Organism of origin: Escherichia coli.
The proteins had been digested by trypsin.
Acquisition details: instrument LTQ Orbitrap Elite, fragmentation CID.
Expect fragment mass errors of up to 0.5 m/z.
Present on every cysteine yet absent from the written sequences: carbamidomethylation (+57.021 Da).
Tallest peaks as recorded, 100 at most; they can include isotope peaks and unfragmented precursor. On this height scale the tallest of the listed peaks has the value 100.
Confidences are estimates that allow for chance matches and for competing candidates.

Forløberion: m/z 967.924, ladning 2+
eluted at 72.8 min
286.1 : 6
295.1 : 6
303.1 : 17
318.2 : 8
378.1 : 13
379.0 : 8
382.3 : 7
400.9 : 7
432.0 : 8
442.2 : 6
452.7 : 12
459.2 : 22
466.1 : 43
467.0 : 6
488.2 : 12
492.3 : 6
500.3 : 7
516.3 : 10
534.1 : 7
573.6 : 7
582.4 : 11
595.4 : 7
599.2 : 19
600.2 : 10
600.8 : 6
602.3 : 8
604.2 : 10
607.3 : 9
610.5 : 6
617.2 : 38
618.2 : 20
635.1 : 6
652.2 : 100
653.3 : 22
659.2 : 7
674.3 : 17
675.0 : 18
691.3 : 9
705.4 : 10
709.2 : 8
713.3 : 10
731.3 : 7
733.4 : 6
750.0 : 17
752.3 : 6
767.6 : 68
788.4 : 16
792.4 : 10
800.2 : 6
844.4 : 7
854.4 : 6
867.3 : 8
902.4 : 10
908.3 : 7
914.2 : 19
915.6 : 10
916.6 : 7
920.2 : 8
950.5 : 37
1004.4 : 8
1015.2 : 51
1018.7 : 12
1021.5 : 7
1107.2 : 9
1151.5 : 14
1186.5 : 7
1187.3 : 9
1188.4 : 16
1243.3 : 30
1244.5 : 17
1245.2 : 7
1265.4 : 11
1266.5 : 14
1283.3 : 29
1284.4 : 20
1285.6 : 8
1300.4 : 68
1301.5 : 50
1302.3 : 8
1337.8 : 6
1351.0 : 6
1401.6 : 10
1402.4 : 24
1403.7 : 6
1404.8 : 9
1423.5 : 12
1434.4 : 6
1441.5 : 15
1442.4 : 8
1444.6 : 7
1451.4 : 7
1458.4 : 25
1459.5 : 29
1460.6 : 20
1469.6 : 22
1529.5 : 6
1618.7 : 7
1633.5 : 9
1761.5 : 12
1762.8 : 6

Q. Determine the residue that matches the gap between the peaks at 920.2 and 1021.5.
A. Gap: 101.3 | Match: threonine (T) | Residue mass: 101.0

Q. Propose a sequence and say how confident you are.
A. GGGFSAGTGGGNTFDGEYQR (high, 99%)

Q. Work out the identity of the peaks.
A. y2-NH3 (286.1) | y2 (303.1) | a5 (378.1) | b6-H2O (459.2) | y3 (466.1) | y3 iso1 (467.0) | b7 (534.1) | b8-H2O (617.2) | b8-H2O iso1 (618.2) | y5 (652.2) | y5 iso1 (653.3) | b10-H2O (731.3) | y6-NH3 (750.0) | y7 (914.2) | b12 (920.2) | b13-NH3 (1004.4) | y8 (1015.2) | b13 (1021.5) | y10 (1186.5) | y11 (1243.3) | y11 iso1 (1244.5) | b15-H2O (1265.4) | b15-NH3 (1266.5) | b15 (1283.3) | b15 iso1 (1284.4) | y12 (1300.4) | y12 iso1 (1301.5) | y13 (1401.6) | y14-NH3 or a17 (1441.5) | b17-H2O (1451.4) | y14 (1458.4) | b17 (1469.6) | y15 (1529.5)

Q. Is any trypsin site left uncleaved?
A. Count: 0.

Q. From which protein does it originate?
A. UPF0716 protein FxsA (fxsA, P37147), residues 123 to 142.

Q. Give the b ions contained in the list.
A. b7, b12, b13, b15 and b17.

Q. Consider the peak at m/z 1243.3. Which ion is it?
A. The peak at m/z 1243.3 comes from y11, that is, the last 11 residues (GGNTFDGEYQR), charge 1+.